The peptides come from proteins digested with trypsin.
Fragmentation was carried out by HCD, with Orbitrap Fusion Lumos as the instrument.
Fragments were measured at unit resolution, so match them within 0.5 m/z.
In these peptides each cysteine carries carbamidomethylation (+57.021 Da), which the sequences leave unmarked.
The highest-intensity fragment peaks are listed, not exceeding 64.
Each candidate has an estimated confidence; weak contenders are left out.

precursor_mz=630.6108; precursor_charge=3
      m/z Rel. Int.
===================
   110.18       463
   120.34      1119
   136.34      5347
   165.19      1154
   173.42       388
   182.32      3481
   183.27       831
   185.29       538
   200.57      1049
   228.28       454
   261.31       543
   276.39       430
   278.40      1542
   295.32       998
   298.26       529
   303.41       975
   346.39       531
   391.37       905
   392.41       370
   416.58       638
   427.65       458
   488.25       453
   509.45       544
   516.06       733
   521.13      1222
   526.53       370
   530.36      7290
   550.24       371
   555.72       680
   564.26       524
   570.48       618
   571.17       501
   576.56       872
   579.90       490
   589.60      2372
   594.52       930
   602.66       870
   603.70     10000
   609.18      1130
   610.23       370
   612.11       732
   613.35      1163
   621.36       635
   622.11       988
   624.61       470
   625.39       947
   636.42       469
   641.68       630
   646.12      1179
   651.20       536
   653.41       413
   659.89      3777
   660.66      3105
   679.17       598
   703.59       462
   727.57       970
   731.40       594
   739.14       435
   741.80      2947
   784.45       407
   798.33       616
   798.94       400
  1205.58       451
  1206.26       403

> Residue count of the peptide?
Peptide length = 14 residues.

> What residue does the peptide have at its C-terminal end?
Y (tyrosine).

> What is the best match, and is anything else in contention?
CHEHYTTEFLYNLY
ID confidence: confident

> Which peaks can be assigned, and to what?
110.18 [imm H]; 120.34 [imm F]; 136.34 [imm Y]; 182.32 [y1]; 295.32 [y2]; 298.26 [b2]; 391.37 [y3-H2O]; 521.13 [b8-H2O++]; 564.26 [b4]; 594.52 [b9-H2O++]; 603.70 [b9++]; 659.89 [b10++]; 727.57 [b5]; 741.80 [b11++]; 1205.58 [b9]

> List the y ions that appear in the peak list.
y1 and y2.